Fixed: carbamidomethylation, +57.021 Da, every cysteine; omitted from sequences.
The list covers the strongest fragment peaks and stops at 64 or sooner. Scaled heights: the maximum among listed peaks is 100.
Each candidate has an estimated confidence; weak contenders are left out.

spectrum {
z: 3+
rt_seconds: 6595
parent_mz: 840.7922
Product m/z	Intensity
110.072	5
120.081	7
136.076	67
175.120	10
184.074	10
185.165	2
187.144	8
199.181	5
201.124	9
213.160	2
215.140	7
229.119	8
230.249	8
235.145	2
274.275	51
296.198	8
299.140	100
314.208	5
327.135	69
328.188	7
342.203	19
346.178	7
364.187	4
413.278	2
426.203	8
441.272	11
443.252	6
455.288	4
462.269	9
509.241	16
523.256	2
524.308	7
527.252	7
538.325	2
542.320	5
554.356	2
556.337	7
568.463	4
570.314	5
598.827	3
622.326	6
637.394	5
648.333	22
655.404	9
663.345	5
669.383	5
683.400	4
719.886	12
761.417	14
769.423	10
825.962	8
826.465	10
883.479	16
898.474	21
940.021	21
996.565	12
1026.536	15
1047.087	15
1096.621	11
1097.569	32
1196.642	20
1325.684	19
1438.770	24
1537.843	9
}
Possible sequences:
#1 [+43.0058]-VQGRETRLVLEVAQHLGESTVR | 99%
Modifications: carbamylation on the N-terminus
Elemental formula: C106H182N36O35
Share of listed intensity explained: 33%
Source protein: ATP synthase F(1) complex subunit beta, mitochondrial (ATP5F1B, P06576)
Species: Homo sapiens
Matched peaks: 110.072 is imm(H) | 175.120 is y1 | 342.203 is internal VLE | 441.272 is internal VLEV | 455.288 is internal LVLE | 462.269 is y4 | 598.827 is y11 2+ | 648.333 is y6 | 663.345 is y12 2+ | 719.886 is y13 2+ | 761.417 is y7 | 769.423 is y14 2+ | 825.962 is y15 2+ | 826.465 is y15 2+ 13C | 898.474 is y8 | 1026.536 is y9 | 1097.569 is y10 | 1196.642 is y11 | 1325.684 is y12 | 1438.770 is y13 | 1537.843 is y14

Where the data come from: Organism(s): Homo sapiens. Sample conditions: material: bladder tissue; method: LC-MS/MS, Q Exactive HF. The data were collected using HCD fragmentation.